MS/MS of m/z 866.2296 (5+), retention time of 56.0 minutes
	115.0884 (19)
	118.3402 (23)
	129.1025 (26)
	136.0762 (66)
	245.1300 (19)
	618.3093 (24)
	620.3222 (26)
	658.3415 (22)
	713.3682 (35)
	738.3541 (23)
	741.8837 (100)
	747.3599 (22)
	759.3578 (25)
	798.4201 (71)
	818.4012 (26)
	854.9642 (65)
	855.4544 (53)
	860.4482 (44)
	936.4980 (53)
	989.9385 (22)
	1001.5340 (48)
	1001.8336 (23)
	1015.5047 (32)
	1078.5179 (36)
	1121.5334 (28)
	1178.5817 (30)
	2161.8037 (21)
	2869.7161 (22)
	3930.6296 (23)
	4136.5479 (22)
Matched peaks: 620.3222: y11(2+), 713.3682: y13(2+), 741.8837: y14(2+), 798.4201: y15(2+), 854.9642: y16(2+), 936.4980: y17(2+), 860.4482: y7-NH3, 136.0762: Imm-Y
Possible sequences:
- TLKDAMNEAMRDWVTNVDTTYYLIGSVAGPHPYPVM(+15.99)VR (prob. 0.60)
- something else (prob. 0.40)
Neutral mass: 4326.112 Da

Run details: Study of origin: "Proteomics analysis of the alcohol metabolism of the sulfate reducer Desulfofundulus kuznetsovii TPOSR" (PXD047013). Organism of origin: Desulfofundulus sp. TPOSR. The sample: strain: TPOSR (DSM 110707); genome: GCF_011393055.1; material: cells; treatment: lactate (20 mM) as electron donor; time: mid-exponential phase. The peptides result from digestion with trypsin. Instrument: Orbitrap Exploris 480, HCD.